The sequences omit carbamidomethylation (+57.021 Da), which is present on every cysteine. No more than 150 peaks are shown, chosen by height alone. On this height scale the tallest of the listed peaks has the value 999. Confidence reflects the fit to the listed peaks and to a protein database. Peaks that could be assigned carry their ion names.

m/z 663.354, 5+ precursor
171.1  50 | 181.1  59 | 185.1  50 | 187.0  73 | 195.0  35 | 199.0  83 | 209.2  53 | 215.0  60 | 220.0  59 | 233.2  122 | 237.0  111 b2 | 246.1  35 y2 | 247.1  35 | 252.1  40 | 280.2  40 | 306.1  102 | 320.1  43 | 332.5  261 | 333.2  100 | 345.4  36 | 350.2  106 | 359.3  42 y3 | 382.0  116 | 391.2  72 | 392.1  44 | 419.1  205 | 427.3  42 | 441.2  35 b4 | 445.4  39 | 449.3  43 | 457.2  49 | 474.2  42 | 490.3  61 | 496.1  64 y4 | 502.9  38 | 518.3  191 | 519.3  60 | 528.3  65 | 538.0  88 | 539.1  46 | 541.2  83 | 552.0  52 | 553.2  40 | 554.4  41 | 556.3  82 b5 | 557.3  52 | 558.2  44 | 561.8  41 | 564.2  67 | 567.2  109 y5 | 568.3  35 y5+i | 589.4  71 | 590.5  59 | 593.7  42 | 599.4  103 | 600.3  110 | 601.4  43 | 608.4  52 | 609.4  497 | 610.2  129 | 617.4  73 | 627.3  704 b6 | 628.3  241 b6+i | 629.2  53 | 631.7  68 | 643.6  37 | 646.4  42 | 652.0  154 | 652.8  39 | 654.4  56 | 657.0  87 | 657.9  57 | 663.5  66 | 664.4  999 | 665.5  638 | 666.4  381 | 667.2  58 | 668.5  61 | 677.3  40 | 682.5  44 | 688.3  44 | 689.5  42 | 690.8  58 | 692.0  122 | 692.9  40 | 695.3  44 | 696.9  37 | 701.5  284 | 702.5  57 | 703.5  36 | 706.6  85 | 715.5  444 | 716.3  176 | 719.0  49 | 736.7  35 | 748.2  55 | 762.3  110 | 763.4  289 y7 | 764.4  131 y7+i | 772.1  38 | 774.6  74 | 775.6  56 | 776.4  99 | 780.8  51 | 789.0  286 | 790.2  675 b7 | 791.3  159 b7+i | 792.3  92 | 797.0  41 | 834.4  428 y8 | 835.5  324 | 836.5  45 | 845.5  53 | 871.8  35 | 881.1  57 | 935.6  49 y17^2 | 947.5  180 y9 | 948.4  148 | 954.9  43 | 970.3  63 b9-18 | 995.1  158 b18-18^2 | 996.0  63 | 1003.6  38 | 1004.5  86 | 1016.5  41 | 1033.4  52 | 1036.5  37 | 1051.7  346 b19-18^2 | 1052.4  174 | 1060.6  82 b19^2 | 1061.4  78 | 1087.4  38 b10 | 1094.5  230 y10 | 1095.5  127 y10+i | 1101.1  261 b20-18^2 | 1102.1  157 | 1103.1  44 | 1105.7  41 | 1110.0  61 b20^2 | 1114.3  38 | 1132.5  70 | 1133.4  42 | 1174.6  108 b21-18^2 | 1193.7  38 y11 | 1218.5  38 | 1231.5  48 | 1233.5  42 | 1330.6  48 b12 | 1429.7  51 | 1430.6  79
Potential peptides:
  VHGFDAYPTVQDIPHDVDLVFIAVPAHIVK - 99%
Mods: none | Monoisotopic mass: 3311.7343 Da | Matched intensity: 30% | Species: Filifactor alocis | Stretches of unproven order: V1-H2, G3-F4, P8-V10, Q11-D12, P14-L19, V24-P25, V29-K30

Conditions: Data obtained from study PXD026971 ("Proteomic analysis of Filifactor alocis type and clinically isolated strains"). Taxon: Filifactor alocis. Experimental condition: material: cells; medium: fastidious anaerobe agar; time: 3 days; extract: tryptic digest (PreOmics iST). Proteins were subjected to digestion with trypsin. Mass spectrometer Orbitrap Fusion, fragmentation HCD. MS2 resolution: low (0.5 m/z tolerance).